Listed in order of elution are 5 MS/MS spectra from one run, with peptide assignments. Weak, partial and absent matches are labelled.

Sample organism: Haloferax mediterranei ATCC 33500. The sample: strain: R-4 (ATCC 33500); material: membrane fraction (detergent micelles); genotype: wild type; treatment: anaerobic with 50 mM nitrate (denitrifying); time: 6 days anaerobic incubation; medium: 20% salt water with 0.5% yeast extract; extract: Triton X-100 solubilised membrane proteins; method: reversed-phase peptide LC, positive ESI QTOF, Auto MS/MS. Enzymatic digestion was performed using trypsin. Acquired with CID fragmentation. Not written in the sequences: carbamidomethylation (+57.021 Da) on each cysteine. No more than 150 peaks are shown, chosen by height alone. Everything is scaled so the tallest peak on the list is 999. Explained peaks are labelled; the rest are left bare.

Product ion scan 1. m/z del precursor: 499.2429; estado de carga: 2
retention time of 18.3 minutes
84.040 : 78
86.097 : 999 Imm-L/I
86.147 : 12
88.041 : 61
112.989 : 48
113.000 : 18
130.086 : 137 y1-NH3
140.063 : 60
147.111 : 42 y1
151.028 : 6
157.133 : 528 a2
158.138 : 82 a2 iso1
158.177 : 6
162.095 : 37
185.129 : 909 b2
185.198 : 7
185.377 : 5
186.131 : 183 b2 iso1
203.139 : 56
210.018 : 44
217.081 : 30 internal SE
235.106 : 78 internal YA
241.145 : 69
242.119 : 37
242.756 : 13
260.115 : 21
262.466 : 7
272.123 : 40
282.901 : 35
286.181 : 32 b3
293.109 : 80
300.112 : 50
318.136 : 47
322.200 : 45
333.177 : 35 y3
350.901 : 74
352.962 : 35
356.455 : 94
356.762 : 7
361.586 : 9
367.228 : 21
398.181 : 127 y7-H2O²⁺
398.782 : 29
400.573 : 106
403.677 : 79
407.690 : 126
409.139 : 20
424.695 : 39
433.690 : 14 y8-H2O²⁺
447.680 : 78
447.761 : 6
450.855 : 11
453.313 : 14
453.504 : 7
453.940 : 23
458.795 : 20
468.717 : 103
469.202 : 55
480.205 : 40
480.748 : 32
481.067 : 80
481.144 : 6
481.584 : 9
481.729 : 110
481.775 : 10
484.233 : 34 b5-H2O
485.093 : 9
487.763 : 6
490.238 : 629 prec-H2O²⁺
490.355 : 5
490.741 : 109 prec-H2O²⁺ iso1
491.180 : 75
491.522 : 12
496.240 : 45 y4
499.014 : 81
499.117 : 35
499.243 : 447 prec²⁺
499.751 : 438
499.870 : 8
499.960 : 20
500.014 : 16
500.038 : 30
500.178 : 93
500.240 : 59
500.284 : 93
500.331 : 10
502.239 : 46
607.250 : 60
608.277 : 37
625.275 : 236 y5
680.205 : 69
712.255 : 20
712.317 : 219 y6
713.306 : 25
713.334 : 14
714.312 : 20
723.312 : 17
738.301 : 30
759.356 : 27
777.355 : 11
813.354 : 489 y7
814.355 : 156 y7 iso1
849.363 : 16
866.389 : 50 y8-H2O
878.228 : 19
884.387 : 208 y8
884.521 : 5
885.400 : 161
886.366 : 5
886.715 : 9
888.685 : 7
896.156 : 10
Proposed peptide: LATSEYADK (very high, 99%)
Monoisotopic mass: 996.4764 Da
Matched intensity: 61%
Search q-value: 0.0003

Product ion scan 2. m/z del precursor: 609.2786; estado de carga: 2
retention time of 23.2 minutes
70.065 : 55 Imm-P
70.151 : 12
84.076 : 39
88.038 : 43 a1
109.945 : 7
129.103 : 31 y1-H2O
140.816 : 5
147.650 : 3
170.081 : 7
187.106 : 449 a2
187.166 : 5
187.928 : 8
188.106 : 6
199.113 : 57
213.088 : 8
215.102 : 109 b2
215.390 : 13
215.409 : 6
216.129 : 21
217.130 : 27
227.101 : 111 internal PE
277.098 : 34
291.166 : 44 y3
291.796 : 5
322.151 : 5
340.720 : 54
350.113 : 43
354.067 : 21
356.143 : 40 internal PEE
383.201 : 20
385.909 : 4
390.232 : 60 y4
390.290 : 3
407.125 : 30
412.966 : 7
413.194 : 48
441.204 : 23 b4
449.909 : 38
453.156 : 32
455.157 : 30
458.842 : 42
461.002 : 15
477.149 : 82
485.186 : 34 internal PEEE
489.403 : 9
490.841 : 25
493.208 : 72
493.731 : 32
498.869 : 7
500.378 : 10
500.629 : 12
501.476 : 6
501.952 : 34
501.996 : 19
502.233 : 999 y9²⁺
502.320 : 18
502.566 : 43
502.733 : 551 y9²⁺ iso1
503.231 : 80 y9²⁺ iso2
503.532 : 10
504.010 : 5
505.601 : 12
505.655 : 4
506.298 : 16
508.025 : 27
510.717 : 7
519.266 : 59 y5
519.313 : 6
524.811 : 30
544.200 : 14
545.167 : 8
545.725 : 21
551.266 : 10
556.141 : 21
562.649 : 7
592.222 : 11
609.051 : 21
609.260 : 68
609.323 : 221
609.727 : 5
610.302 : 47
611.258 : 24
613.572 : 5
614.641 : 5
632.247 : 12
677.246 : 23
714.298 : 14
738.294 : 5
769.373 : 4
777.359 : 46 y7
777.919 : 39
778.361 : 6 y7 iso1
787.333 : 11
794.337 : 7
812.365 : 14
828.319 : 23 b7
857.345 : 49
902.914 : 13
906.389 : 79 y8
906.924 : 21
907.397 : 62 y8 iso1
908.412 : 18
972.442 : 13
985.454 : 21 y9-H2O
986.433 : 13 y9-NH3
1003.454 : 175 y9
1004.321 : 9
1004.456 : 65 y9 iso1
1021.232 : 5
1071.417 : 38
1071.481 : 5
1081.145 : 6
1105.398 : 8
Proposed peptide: DVPEEEEVGSK (very high, 98%)
Monoisotopic mass: 1216.5459 Da
Matched intensity: 62%
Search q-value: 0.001

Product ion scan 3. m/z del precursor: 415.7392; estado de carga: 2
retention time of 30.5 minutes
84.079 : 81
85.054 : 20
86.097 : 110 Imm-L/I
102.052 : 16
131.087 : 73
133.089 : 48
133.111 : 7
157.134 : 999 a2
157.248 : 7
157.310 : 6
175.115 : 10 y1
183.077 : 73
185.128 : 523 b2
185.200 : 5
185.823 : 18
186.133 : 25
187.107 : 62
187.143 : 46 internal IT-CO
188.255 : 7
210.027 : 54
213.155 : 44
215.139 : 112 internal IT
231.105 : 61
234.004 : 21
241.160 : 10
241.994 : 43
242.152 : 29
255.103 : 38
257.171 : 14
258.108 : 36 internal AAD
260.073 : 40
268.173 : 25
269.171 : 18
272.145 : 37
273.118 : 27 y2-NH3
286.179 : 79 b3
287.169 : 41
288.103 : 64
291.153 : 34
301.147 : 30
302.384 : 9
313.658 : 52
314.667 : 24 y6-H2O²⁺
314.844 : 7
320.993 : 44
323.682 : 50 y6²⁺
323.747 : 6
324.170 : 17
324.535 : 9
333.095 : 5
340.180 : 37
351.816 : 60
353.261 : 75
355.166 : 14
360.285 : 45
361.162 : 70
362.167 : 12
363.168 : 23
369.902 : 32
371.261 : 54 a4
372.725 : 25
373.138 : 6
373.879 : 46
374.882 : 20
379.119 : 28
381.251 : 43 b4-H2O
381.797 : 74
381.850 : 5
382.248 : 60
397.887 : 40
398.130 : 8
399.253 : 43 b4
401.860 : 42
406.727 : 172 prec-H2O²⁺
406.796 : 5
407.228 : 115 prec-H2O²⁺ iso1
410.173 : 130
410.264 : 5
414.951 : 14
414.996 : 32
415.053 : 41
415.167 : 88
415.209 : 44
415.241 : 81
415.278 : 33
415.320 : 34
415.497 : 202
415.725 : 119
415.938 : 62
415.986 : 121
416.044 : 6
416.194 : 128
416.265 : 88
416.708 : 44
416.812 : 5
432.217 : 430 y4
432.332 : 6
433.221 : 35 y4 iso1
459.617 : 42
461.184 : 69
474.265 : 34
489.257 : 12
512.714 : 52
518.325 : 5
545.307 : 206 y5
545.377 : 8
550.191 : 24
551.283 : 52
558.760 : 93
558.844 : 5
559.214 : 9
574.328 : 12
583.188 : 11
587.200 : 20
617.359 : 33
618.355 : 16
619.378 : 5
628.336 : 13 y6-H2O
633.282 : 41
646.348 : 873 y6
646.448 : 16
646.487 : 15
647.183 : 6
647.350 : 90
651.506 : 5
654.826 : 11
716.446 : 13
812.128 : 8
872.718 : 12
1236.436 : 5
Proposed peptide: AITLAADR (low, 60%)

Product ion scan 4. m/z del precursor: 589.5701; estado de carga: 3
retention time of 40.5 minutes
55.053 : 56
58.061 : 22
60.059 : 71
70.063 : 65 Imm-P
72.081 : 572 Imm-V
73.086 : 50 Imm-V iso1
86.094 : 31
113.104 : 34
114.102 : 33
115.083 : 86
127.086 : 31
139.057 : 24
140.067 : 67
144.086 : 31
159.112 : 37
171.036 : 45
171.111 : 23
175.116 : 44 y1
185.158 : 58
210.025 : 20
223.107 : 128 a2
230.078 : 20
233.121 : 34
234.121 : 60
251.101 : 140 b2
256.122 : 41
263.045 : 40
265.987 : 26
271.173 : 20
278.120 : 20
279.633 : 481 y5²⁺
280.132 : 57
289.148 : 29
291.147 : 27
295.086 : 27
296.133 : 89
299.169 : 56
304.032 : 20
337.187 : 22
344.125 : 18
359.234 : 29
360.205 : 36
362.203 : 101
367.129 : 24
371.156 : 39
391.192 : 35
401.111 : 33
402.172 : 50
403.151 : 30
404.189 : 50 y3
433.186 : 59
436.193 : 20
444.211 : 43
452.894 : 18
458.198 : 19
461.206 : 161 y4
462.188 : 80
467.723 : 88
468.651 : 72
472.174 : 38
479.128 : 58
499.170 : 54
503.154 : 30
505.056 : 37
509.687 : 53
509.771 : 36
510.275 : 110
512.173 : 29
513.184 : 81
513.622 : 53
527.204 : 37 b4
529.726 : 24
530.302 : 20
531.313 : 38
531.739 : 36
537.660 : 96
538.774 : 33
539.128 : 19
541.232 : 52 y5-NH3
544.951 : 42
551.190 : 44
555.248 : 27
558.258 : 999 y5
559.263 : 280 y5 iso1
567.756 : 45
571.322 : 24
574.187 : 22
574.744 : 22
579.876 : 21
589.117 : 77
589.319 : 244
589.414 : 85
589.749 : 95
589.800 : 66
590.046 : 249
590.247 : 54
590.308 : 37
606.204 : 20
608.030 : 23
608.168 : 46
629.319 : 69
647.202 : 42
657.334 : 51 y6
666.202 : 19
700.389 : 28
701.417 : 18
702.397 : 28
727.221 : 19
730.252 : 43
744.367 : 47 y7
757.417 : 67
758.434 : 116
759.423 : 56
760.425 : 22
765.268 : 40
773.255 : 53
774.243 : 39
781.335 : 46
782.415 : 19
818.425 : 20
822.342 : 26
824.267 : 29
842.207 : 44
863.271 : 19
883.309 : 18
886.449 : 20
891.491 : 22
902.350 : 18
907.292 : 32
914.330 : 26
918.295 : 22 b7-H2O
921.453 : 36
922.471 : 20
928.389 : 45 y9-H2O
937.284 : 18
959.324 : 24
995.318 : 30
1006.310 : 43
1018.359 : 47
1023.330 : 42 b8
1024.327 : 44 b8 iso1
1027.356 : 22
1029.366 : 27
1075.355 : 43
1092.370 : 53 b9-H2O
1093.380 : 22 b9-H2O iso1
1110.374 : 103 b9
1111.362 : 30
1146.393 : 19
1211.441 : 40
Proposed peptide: SYFEM(ox)M(ox)DSSVPGDNR (very high, 99%)
Monoisotopic mass: 1765.6924 Da
Matched intensity: 39%
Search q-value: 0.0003

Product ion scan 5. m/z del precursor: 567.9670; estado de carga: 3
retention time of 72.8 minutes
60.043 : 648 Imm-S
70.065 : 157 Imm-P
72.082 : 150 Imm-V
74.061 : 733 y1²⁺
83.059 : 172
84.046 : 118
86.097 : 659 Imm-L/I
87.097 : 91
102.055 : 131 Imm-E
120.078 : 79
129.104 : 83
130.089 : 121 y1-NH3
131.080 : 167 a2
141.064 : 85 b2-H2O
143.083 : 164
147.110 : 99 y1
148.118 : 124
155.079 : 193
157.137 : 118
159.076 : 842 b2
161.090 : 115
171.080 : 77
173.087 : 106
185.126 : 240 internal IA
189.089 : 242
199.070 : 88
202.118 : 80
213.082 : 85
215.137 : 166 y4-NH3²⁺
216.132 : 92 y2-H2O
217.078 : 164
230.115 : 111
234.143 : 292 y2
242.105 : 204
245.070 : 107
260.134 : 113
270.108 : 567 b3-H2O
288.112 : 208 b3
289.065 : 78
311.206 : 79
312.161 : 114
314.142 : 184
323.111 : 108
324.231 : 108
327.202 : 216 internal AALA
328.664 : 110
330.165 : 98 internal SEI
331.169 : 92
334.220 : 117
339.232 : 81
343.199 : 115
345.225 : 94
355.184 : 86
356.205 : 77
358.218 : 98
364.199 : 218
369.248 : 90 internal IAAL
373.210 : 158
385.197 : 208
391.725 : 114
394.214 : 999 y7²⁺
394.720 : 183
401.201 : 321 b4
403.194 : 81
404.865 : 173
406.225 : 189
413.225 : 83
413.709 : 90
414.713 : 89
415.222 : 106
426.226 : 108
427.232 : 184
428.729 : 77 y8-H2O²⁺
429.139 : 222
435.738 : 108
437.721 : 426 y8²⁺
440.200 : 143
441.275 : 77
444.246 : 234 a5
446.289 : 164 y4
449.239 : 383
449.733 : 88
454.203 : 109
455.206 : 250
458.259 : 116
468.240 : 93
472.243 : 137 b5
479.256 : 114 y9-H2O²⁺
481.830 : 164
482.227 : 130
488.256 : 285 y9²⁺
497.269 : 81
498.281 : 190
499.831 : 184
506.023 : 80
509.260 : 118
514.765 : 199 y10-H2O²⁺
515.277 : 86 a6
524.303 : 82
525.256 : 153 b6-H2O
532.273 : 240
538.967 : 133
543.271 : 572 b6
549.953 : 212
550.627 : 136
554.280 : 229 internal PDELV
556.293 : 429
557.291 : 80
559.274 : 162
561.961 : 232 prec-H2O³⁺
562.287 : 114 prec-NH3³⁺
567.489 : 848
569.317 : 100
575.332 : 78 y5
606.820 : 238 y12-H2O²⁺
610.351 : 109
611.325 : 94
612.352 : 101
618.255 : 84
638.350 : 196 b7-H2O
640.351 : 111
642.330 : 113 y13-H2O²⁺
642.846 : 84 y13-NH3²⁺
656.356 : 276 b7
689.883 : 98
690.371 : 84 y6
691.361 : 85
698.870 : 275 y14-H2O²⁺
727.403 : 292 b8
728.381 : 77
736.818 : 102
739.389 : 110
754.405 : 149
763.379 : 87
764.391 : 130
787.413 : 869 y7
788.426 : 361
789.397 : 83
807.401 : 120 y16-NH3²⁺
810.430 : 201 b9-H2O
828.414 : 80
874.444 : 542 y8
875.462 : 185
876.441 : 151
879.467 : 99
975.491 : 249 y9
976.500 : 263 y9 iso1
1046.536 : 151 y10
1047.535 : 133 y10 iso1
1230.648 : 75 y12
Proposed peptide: ASEIAALATSPDELVSK (very high, 99%)
Monoisotopic mass: 1700.8832 Da
Matched intensity: 52%
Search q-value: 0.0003